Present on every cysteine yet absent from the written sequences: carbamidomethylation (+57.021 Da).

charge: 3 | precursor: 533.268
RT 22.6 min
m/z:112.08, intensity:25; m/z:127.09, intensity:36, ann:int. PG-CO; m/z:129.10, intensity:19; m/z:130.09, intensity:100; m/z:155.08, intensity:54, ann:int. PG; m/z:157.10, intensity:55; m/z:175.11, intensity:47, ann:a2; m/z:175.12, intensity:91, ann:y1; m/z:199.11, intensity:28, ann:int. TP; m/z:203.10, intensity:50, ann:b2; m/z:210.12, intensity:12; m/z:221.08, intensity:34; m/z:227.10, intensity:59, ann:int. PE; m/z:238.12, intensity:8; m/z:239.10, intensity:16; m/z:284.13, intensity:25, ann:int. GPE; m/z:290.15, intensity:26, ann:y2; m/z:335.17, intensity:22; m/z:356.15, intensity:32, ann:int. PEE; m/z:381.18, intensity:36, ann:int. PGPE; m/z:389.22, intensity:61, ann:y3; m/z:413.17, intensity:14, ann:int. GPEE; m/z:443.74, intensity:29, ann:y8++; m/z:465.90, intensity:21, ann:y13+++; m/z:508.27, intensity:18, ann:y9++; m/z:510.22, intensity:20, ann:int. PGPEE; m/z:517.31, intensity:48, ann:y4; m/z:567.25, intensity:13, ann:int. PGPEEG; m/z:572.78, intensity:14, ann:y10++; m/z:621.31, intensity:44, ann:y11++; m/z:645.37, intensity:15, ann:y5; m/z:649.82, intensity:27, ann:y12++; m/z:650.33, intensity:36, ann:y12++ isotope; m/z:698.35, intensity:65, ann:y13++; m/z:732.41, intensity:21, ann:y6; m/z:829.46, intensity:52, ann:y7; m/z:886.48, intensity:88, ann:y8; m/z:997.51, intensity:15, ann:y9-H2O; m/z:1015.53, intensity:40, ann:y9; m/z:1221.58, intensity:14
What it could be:
1. TTPGPEEGPSQKVDR, 99%
Modified residues: none; Theoretical neutral mass: 1596.7744 Da; Cleavages seen: 13 of 14; Stretches of unproven order: none

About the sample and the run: Source organism: Homo sapiens. Cleavage enzyme: trypsin. The spectra were recorded with HCD fragmentation.